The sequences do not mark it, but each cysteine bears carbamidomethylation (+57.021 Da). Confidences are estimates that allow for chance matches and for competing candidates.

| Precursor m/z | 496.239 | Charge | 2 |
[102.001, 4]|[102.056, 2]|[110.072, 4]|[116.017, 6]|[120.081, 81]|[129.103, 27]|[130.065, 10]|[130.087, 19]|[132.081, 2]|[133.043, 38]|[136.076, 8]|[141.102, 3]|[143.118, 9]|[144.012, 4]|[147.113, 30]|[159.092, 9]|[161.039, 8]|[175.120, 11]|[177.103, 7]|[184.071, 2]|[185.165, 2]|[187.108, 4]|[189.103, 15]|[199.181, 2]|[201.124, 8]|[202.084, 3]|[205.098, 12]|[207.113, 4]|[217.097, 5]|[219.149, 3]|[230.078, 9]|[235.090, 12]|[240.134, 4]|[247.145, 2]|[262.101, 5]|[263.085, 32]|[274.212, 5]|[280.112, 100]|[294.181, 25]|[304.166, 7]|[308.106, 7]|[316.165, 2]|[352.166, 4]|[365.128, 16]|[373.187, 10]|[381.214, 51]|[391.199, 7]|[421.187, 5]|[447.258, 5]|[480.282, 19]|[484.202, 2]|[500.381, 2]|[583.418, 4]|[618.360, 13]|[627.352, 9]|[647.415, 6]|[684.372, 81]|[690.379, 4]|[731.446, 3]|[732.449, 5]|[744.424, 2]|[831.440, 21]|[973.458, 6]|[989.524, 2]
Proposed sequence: CFGFVSFK
Assignment confidence: very high
Could also be: none
Monoisotopic mass: 990.4633 Da
Bonds covered: 7 of 7
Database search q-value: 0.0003
Measured neutral mass: 990.463 Da
Residues the ladder does not order: none
Identified fragments:
[102.001, 4] [n/a]|[102.056, 2] [n/a]|[110.072, 4] [n/a]|[116.017, 6] [n/a]|[120.081, 81] [immonium F]|[129.103, 27] [y1-H2O]|[130.065, 10] [n/a]|[130.087, 19] [y1-NH3]|[132.081, 2] [n/a]|[133.043, 38] [a1]|[136.076, 8] [n/a]|[141.102, 3] [n/a]|[143.118, 9] [n/a]|[144.012, 4] [n/a]|[147.113, 30] [y1]|[159.092, 9] [n/a]|[161.039, 8] [n/a]|[175.120, 11] [n/a]|[177.103, 7] [int(FG-CO)]|[184.071, 2] [n/a]|[185.165, 2] [n/a]|[187.108, 4] [int(VS)]|[189.103, 15] [n/a]|[199.181, 2] [n/a]|[201.124, 8] [n/a]|[202.084, 3] [n/a]|[205.098, 12] [int(FG)]|[207.113, 4] [n/a]|[217.097, 5] [n/a]|[219.149, 3] [int(FV-CO)]|[230.078, 9] [n/a]|[235.090, 12] [n/a]|[240.134, 4] [n/a]|[247.145, 2] [int(FV)]|[262.101, 5] [n/a]|[263.085, 32] [n/a]|[274.212, 5] [n/a]|[280.112, 100] [a2]|[294.181, 25] [y2]|[304.166, 7] [int(GFV)]|[308.106, 7] [b2]|[316.165, 2] [n/a]|[352.166, 4] [int(FGF)]|[365.128, 16] [b3]|[373.187, 10] [n/a]|[381.214, 51] [y3]|[391.199, 7] [int(GFVS)]|[421.187, 5] [n/a]|[447.258, 5] [n/a]|[480.282, 19] [y4]|[484.202, 2] [n/a]|[500.381, 2] [n/a]|[583.418, 4] [n/a]|[618.360, 13] [n/a]|[627.352, 9] [y5]|[647.415, 6] [n/a]|[684.372, 81] [y6]|[690.379, 4] [n/a]|[731.446, 3] [n/a]|[732.449, 5] [n/a]|[744.424, 2] [n/a]|[831.440, 21] [y7]|[973.458, 6] [n/a]|[989.524, 2] [n/a]

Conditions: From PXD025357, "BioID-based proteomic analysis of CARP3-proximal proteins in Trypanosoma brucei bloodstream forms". Source organism: Trypanosoma brucei. Recorded for this sample: material: cells; time: bloodstream form. Proteins were digested with trypsin. Mass spectrometer: Q Exactive. Multiply charged fragments may be listed at their singly charged m/z, since the data were charge-deconvoluted.